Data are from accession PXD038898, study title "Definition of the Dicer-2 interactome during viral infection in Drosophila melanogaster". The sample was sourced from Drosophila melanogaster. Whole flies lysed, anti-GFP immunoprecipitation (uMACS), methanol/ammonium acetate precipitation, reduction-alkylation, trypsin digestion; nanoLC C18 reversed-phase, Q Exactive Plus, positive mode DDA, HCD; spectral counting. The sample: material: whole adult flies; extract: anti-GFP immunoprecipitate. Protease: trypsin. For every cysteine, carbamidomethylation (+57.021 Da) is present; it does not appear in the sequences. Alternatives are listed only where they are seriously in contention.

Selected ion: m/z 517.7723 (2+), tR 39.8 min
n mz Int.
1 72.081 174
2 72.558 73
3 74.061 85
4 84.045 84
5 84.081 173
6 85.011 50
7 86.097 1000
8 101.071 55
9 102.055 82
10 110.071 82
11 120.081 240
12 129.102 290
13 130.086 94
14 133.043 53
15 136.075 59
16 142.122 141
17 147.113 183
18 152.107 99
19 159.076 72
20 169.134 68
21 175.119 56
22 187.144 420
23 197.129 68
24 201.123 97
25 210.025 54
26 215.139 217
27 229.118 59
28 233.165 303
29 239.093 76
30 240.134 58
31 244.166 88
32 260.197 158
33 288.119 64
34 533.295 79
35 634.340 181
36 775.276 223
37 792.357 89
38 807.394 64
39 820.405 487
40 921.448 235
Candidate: LTGETGTDLK, near certain
Elemental formula: C43H75N11O18 | Calculated monoisotopic mass: 1033.5292 Da | Precursor error: +0.9 ppm | Intensity explained: 68% | Backbone bonds with an ion: 6 of 9 | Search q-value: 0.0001 | Organism: Drosophila melanogaster | Neutral mass: 1033.530 Da
Fragment annotation: {"86.097": "imm L/I", "820.405": "y8", "187.144": "a2", "129.102": "y1-H2O", "921.448": "y9", "215.139": "b2", "147.113": "y1", "634.340": "y6", "84.081": "imm K-NH3", "260.197": "y2", "201.123": "internal DL-CO", "130.086": "y1-NH3", "244.166": "a3", "74.061": "imm T", "84.045": "imm E-H2O", "102.055": "imm E", "533.295": "y5", "159.076": "internal TG", "197.129": "b2-H2O", "288.119": "internal TGE", "229.118": "internal DL"}